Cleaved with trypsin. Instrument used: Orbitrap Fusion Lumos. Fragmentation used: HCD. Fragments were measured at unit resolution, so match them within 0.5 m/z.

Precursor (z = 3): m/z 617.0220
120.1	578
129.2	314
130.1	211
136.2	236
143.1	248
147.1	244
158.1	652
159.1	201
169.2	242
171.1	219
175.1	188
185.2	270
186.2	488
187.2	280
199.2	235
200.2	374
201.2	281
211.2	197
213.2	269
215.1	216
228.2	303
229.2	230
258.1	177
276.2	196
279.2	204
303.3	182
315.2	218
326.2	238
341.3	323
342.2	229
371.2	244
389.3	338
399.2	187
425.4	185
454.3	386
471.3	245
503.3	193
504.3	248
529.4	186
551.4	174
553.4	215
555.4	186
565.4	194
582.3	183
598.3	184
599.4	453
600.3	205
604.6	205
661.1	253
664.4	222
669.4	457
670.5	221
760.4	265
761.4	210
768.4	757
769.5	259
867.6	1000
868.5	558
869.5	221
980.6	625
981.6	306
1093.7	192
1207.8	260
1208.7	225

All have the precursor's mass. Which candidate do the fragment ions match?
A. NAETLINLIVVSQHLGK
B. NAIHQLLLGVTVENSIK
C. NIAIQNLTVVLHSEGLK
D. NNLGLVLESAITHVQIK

Selected: A, NAETLINLIVVSQHLGK. Matched b and y fragment ions: 16 for A, 3 for B, 8 for C and 6 for D.

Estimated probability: 99%
Assignments: 129.2 y1-H2O; 147.1 y1; 158.1 a2; 169.2 b2-NH3; 186.2 b2; 315.2 b3; 399.2 b4-NH3; 425.4 y8-H2O²⁺; 454.3 y4; 529.4 b5; 604.6 y11²⁺; 661.1 y12²⁺; 669.4 y6; 670.5 y6 13C; 768.4 y7; 769.5 y7 13C; 867.6 y8; 868.5 y8 13C; 980.6 y9; 981.6 y9 13C; 1093.7 y10; 1207.8 y11; 1208.7 y11 13C